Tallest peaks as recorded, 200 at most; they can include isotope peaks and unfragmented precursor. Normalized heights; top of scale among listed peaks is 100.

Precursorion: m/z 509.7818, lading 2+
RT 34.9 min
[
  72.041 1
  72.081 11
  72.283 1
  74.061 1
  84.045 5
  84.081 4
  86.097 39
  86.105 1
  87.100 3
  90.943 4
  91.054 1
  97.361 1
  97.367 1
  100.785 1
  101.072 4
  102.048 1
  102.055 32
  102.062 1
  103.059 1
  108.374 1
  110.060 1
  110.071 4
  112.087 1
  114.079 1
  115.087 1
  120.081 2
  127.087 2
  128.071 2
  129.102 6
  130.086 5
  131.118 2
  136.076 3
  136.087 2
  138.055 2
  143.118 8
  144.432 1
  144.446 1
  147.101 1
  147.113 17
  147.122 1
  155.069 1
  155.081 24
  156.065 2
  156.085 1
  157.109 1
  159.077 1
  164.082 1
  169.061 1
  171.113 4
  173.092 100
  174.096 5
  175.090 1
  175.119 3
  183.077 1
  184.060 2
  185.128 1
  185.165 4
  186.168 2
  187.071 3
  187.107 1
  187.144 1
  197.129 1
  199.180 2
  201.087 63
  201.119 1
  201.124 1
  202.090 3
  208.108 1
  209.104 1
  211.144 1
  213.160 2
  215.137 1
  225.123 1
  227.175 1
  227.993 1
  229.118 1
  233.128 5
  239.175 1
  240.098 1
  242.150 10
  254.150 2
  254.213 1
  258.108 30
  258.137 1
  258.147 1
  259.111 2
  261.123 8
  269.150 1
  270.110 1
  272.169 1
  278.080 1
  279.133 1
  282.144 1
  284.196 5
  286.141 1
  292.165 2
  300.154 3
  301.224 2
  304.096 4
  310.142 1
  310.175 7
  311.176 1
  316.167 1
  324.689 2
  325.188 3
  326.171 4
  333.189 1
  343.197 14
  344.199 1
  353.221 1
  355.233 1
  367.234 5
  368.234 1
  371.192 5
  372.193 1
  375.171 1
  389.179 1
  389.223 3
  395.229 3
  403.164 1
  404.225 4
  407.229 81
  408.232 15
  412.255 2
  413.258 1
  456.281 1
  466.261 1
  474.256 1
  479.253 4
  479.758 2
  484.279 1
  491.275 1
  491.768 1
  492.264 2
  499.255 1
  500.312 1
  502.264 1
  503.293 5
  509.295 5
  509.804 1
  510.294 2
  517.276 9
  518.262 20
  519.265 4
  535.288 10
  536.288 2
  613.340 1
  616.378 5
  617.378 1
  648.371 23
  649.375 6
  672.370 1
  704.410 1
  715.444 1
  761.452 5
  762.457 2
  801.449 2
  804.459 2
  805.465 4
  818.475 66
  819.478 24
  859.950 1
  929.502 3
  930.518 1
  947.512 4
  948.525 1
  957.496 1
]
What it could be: {"AEGLIQPYK": 0.99}
Modifications: none
Explained intensity: 80%
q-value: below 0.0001
Species: Paracoccus denitrificans
Order not fixed by the main ion series: none
Peak annotations: 84.045 is Imm-E-H2O | 84.081 is Imm-K-NH3 | 86.097 is Imm-L/I | 87.100 is Imm-L/I isotope | 101.072 is Imm-Q | 102.055 is Imm-E | 103.059 is Imm-E isotope | 129.102 is y1-H2O | 130.086 is y1-NH3 | 136.076 is Imm-Y | 143.118 is internal GL-CO | 147.113 is y1 | 159.077 is internal EG-CO | 169.061 is internal EG-H2O | 171.113 is internal GL | 173.092 is a2 | 174.096 is a2 isotope | 183.077 is b2-H2O | 187.071 is internal EG | 199.180 is internal LI-CO | 201.087 is b2 | 202.090 is b2 isotope | 227.175 is internal LI | 233.128 is internal PY-CO | 240.098 is b3-H2O | 242.150 is internal IQ | 258.108 is b3 | 259.111 is b3 isotope | 261.123 is internal PY | 282.144 is internal EGL-H2O | 284.196 is internal GLI | 292.165 is y2-H2O | 300.154 is internal EGL | 310.175 is y2 | 311.176 is y2 isotope | 324.689 is y5++ | 343.197 is a4 | 344.199 is a4 isotope | 355.233 is internal LIQ | 371.192 is b4 | 372.193 is b4 isotope | 389.179 is internal QPY | 407.229 is y3 | 408.232 is y3 isotope | 412.255 is internal GLIQ | 413.258 is internal GLIQ isotope | 456.281 is a5 | 466.261 is b5-H2O | 484.279 is b5 | 502.264 is internal IQPY | 517.276 is y4-H2O | 518.262 is y4-NH3 | 519.265 is y4-NH3 isotope | 535.288 is y4 | 536.288 is y4 isotope | 648.371 is y5 | 649.375 is y5 isotope | 761.452 is y6 | 762.457 is y6 isotope | 801.449 is y7-NH3 | 818.475 is y7 | 819.478 is y7 isotope | 929.502 is y8-H2O | 947.512 is y8

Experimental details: The origin of the sample is Paracoccus denitrificans SD1. Experimental condition: material: cells. Proteins were cut into peptides with trypsin. The measurements used Orbitrap Exploris 480 as the mass spectrometer and HCD for fragmentation.